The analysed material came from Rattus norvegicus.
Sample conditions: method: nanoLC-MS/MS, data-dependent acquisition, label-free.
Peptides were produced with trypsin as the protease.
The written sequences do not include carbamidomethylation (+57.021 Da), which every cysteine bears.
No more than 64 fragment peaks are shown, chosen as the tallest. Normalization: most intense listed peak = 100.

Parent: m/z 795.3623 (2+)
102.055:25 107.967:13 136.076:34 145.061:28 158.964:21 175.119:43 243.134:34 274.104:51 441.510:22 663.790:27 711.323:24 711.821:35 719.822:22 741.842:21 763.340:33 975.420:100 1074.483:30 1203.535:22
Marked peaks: y1 +R = 175.119; y6 = 763.340; y8 +PD = 975.420; y9 +V = 1074.483; y10 +E = 1203.535; b2 +SG = 145.061; b3 +E = 274.104; int(EL) = 243.134; imm E = 102.055
Candidate: SGELEVPDCEGLQ[Deamidated]R
Confidence in the match: strong
PTMs: deamidation on Q13
Chemical formula: C64H104N18O27S
Monoisotopic mass: 1588.7039 Da
Precursor mass error: +3.9 ppm
Intensity explained: 63%
Bond coverage: 7 of 13
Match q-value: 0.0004
Observed mass: 1588.710 Da
Order taken from the database: S1-G2, P7-D8, C9-Q13